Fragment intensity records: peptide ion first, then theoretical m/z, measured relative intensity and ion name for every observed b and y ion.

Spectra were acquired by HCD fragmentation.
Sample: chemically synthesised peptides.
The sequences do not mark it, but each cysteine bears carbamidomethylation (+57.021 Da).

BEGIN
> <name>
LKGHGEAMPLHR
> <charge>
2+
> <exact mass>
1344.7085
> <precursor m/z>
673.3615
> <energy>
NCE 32
#m/z (Th),Int.,annotation
175.12,27.8,y1+
242.19,7.6,b2+
299.21,2.2,b3+
312.18,7.2,y2+
425.26,2.5,y3+
436.27,15.5,b4+
493.29,2.5,b5+
522.31,36.5,y4+
524.26,56.1,y9++
552.77,61.5,y10++
616.82,49.7,y11++
622.33,5.5,b6+
653.36,15.4,y5+
693.37,4.2,b7+
724.39,28.3,y6+
824.41,11.3,b8+
853.43,17.6,y7+
910.46,100.0,y8+
1034.55,2.4,b10+
1047.52,12.7,y9+
1104.54,41.3,y10+
1171.60,7.2,b11+
END

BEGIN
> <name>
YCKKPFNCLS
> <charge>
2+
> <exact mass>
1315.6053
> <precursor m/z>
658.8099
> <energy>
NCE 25
#m/z (Th),Int.,annotation
219.13,7.9,y2+
324.10,71.9,b2+
379.16,13.6,y3+
452.20,8.5,b3+
469.73,7.7,b7++
497.26,9.5,y8++
549.75,33.5,b8++
577.28,35.4,y9++
580.29,16.0,b4+
606.29,100.0,b9++
737.33,34.7,y6+
993.52,39.9,y8+
END

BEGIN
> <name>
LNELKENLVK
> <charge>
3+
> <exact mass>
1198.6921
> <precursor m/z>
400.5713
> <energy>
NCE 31
#m/z (Th),Int.,annotation
147.11,100.0,y1+
228.13,30.0,b2+
246.18,41.3,y2+
357.18,48.1,b3+
359.27,11.1,y3+
365.73,22.6,y6++
422.27,27.0,y7++
473.31,19.0,y4+
486.79,9.5,y8++
527.30,2.3,b9++
543.81,36.5,y9++
598.36,10.4,b5+
602.35,71.4,y5+
727.40,5.5,b6+
730.45,64.9,y6+
841.44,23.9,b7+
843.53,40.6,y7+
972.57,6.5,y8+
END